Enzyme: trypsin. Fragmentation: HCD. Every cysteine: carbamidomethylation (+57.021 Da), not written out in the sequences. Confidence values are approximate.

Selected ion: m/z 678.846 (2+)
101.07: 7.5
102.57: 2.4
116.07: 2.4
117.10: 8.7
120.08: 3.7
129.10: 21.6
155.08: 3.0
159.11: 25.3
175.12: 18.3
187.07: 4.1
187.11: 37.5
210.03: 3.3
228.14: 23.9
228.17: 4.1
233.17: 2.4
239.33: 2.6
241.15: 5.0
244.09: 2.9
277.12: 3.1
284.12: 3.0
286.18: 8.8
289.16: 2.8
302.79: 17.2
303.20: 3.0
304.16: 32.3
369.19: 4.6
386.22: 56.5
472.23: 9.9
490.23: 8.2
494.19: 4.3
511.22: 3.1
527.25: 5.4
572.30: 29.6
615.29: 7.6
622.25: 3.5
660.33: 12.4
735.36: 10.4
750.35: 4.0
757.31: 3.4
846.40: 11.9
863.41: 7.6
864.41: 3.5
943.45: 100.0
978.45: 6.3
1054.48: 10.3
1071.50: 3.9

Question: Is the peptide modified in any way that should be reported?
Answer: No, there is none to report.

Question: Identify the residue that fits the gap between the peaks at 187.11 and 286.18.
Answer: Measured gap 99.07 versus residue mass 99.07: a match to valine (V).

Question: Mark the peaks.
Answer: 175.12 (y1+) | 304.16 (y2+) | 490.23 (y4+) | 660.33 (y6+) | 846.40 (y8+) | 943.45 (y9+) | 472.23 (y9++) | 187.11 (b2+) | 286.18 (b3+) | 1054.48 (y10-NH3+) | 527.25 (y10-H2O++) | 159.11 (a2+) | 155.08 (internal-PG) | 187.07 (internal-GE) | 228.14 (internal-VQ) | 244.09 (internal-GEG) | 284.12 (internal-PGE) | 101.07 (imm Q)

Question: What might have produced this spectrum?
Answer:
1. SVVQPGEGIADER (very high)